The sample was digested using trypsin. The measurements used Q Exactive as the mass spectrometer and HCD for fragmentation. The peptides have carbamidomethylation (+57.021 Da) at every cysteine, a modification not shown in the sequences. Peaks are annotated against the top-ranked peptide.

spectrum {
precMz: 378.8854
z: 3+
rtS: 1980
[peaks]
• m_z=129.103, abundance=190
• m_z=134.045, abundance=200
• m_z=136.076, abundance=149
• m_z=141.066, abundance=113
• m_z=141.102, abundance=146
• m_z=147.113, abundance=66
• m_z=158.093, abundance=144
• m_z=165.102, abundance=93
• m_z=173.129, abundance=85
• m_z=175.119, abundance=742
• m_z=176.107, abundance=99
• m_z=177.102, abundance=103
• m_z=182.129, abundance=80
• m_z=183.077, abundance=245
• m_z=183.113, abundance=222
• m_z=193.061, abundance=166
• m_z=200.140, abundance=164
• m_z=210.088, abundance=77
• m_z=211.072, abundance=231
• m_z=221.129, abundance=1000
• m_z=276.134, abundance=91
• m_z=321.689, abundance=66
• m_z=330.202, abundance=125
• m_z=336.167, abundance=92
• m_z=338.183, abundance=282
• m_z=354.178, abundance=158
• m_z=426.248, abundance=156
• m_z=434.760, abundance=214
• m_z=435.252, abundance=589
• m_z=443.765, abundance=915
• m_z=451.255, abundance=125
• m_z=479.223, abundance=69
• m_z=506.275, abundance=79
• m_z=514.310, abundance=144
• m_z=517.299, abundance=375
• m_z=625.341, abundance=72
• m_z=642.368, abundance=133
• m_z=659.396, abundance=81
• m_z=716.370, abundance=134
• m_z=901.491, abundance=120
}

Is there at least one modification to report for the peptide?
No.

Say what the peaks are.
ion	m/z
y1-NH3	158.093
y1	175.119
a2	221.129
internal-FQ	276.134
y5-NH3^2+	321.689
y5^2+	330.202
y7-H2O^2+	434.760
y7-NH3^2+	435.252
y7^2+	443.765
y4-NH3	514.310
y8^2+	517.299
y5-NH3	642.368
y5	659.396

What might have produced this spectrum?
{"TFQVQSIRR": "secure, 99%"}

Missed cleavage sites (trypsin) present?
1; cleavage was missed after R8.